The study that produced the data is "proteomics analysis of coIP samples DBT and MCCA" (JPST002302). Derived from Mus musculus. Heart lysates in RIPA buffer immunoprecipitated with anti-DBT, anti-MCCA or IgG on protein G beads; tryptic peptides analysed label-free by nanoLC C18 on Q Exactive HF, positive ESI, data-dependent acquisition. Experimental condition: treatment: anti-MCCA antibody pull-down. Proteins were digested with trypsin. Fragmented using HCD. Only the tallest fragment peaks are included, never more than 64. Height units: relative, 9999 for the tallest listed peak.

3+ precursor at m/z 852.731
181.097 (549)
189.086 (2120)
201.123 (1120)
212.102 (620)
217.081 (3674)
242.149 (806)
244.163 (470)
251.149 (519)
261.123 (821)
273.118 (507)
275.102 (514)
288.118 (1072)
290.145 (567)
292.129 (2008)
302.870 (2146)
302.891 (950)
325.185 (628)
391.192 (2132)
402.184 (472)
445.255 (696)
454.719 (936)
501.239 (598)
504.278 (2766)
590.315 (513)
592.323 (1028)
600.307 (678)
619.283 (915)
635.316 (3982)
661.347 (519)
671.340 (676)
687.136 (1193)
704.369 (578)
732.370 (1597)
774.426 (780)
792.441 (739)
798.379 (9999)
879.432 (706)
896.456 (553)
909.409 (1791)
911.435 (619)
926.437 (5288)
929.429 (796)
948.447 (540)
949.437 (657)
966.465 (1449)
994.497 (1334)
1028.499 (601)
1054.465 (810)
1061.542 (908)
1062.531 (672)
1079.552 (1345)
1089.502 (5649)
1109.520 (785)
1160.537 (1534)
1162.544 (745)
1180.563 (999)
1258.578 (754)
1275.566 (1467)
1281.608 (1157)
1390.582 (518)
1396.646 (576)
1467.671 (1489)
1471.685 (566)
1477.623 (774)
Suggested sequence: SEAPPHIFSISDN(+0.98)AYQYMLTDR (0.99)
Modifications: deamidation on N13
Calculated mass: 2555.1639 Da
Cleavages seen: 17 of 21
Fragment annotation: y2 = 290.15, y3 = 391.19, y4 = 504.28, y5 = 635.32, y6 = 798.38, y7 = 926.44, y8 = 1089.50, y9 = 1160.54, y10 = 1275.57, y11 = 1390.58, y12 = 1477.62, b2 = 217.08, b3 = 288.12, b6 = 619.28, b7 = 732.37, b8 = 879.43, b9 = 966.47, b10 = 1079.55, b12 = 1281.61, b13 = 1396.65, b14 = 1467.67, y2-NH3 = 273.12, y7-NH3 = 909.41, y7-H2O^2+ = 454.72, b9-H2O = 948.45, b10-H2O = 1061.54, a2 = 189.09, a7 = 704.37, SI internal = 201.12, HI internal = 251.15, YQ internal = 292.13, PPHI internal = 445.26, PPHIF internal = 592.32